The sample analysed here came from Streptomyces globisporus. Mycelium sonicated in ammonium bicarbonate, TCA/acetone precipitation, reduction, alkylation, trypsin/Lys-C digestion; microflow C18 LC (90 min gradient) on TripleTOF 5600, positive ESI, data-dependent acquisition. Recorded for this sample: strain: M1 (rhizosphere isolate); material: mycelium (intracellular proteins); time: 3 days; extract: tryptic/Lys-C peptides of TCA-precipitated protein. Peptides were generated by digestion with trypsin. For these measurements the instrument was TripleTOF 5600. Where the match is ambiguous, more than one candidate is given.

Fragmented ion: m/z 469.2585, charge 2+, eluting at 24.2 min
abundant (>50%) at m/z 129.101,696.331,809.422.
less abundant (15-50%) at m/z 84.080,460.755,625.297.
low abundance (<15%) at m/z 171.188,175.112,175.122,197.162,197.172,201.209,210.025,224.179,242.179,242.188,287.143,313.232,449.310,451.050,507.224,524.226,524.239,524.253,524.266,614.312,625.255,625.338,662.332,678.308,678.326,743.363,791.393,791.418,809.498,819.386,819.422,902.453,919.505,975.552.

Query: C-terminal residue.
Arginine, symbol R.

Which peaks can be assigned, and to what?
84.080 is imm K-17 | 175.122 is y1 | 224.179 is b2-18 | 242.188 is b2 | 313.232 is b3 | 460.755 is prec-17(2+) | 507.224 is y4-17 | 524.253 is y4 | 625.297 is y5 | 678.326 is y6-18 | 696.331 is y6 | 791.393 is y7-18 | 809.422 is y7

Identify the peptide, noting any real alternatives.
KLATGYER, probability 0.99

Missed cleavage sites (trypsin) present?
1, C-terminal to K1.

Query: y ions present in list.
y1, y4, y5, y6 and y7.

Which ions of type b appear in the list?
b2 and b3.

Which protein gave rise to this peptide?
Peptidase S8 and S53, subtilisin, kexin, sedolisin (SGL43_05262, A0ABM9H3L1), residues 798 to 805.